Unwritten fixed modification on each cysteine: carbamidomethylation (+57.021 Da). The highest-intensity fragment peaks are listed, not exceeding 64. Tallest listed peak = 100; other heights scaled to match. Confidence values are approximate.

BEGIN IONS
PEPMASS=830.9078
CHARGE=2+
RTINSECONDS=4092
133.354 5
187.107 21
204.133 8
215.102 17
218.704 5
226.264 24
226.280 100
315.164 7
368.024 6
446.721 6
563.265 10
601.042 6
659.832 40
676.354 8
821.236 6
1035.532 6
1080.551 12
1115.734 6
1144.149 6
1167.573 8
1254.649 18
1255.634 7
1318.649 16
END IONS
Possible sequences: {"DVQPGEM(+15.99)VIITEEGK": 0.90}
PTMs: oxidation on M7; Molecular formula: C70H117N17O27S; Calculated mass: 1659.8026 Da; Protein: amidophosphoribosyltransferase (CHLRE_05g234638v5, A0A2K3DSL4); Protein's organism: Chlamydomonas reinhardtii; Neutral mass: 1659.801 Da; Order not fixed by the main ion series: D1-V2, P4-E6, M7-I9, T11-E13, G14-K15
Assigned peaks:
204.133 → y2+
563.265 → y5+
676.354 → y6+
1035.532 → y9+
1318.649 → y12+
659.832 → y12++
215.102 → b2+
1254.649 → y12-CH4SO+
1080.551 → b10-H2O+
187.107 → a2+
315.164 → a3+

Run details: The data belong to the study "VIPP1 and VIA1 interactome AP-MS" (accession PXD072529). Species listed for the study: Synechocystis sp. PCC 6803 and Chlamydomonas reinhardtii. The sample: extract: co-immunoprecipitation eluate, in-gel trypsin digest. Proteins were proteolysed with trypsin. The peptide ions were fragmented by HCD.